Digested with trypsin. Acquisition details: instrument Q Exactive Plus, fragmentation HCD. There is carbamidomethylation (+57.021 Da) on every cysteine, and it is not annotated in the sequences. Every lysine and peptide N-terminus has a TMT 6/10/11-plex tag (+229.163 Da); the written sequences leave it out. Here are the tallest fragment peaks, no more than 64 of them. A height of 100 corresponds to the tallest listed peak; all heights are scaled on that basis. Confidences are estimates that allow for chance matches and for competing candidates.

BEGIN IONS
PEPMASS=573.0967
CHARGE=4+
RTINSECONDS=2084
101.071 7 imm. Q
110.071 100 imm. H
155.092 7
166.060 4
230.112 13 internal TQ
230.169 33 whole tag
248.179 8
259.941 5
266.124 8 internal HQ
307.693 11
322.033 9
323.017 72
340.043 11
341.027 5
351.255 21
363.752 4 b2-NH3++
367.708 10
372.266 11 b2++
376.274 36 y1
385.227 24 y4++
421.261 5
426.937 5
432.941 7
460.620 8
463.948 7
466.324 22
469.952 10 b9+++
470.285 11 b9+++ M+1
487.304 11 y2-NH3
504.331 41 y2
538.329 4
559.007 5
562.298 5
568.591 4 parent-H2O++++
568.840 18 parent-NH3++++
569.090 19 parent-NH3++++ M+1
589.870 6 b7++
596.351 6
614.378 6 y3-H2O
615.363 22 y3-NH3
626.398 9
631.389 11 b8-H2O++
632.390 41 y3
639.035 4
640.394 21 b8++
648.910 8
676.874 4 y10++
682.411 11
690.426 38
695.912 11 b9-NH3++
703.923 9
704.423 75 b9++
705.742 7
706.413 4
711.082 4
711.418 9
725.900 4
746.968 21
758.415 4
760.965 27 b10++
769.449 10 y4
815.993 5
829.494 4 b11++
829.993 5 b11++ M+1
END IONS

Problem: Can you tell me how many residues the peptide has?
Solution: 14 residues in total.

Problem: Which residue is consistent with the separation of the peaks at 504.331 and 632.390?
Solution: The gap is 128.059, which matches glutamine (Q), residue mass 128.059.

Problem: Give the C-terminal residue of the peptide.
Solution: K, that is, lysine.

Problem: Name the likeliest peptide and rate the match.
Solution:
1. KRPPPSGTQIHQQK [firm]

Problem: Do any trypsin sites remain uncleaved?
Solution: 1 skipped, after K1.

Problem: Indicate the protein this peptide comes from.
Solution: T-cell surface antigen CD2 (Cd2, P08920), residues 304 to 317.